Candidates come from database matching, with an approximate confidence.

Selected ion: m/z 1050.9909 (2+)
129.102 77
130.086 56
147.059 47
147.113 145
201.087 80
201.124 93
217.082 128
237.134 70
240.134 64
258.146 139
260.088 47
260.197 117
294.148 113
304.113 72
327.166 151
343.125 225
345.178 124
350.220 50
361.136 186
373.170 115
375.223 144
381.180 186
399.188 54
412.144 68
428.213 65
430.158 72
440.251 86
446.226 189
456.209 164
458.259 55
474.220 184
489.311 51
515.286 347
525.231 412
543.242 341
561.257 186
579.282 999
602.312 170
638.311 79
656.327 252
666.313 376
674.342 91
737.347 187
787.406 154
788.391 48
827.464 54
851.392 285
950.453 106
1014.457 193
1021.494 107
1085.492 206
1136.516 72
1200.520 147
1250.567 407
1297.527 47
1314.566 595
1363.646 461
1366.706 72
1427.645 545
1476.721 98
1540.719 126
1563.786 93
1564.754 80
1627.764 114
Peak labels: 129.102 y1-18; 130.086 y1-17; 147.113 y1; 201.124 LS internal; 217.082 b2; 240.134 SGL-18 internal; 258.146 SGL internal; 260.088 DSG internal; 294.148 y2; 304.113 b3; 343.125 b4-18; 345.178 SGLS internal; 361.136 b4; 373.170 DSGL internal; 381.180 y3; 446.226 a5; 456.209 b5-18; 474.220 b5; 515.286 y5-64; 543.242 y10^2; 561.257 b6; 579.282 y5; 602.312 y6-64; 656.327 b7-18; 666.313 y6; 674.342 b7; 737.347 y7; 851.392 y8; 950.453 y9-64; 1014.457 y9; 1021.494 y10-64; 1085.492 y10; 1136.516 y11-64; 1200.520 y11; 1250.567 y12-64; 1297.527 y12-17; 1314.566 y12; 1363.646 y13-64; 1427.645 y13; 1540.719 y14; 1627.764 y15
Interpretation: TDSGLSIINDAYNASPTSM[Oxidation]K, 99%
Modified residues: oxidation on M19
Chemical formula: C87H141N23O35S
Theoretical neutral mass: 2099.9681 Da
Mass error: -0.4 ppm
Explained intensity: 80%
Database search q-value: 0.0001
Taxon: Bacillus subtilis

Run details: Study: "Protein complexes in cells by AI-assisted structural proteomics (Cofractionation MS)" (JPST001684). The sample originates from Bacillus subtilis subsp. subtilis str. 168. The sample: strain: 168. The protein sample was treated with trypsin for digestion. Run on Q Exactive.